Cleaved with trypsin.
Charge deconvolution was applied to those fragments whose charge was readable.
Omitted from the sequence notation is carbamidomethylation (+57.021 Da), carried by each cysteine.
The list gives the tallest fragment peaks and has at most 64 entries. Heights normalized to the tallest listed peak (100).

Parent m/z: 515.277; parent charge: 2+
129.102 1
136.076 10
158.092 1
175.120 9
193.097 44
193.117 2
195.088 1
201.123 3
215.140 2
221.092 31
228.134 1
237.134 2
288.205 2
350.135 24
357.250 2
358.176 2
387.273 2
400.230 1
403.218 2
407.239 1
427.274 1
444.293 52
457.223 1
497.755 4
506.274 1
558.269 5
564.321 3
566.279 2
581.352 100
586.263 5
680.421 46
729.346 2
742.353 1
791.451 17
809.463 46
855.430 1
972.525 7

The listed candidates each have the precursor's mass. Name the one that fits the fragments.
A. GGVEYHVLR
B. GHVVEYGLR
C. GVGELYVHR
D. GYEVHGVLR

D. Matched b and y ion counts: 6 for A, 6 for B, 3 for C and 13 for D.

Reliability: high
Ion assignments: 136.08 = imm. Y, 158.09 = y1-NH3, 175.12 = y1, 193.10 = a2, 195.09 = internal HG, 221.09 = b2, 237.13 = internal VH, 288.21 = y2, 350.14 = b3, 387.27 = y3, 407.24 = internal HGVL, 444.29 = y4, 506.27 = p-H2O++, 558.27 = a5, 564.32 = y5-NH3, 581.35 = y5, 586.26 = b5, 680.42 = y6, 742.35 = b7, 791.45 = y7-H2O, 809.46 = y7, 855.43 = b8, 972.53 = y8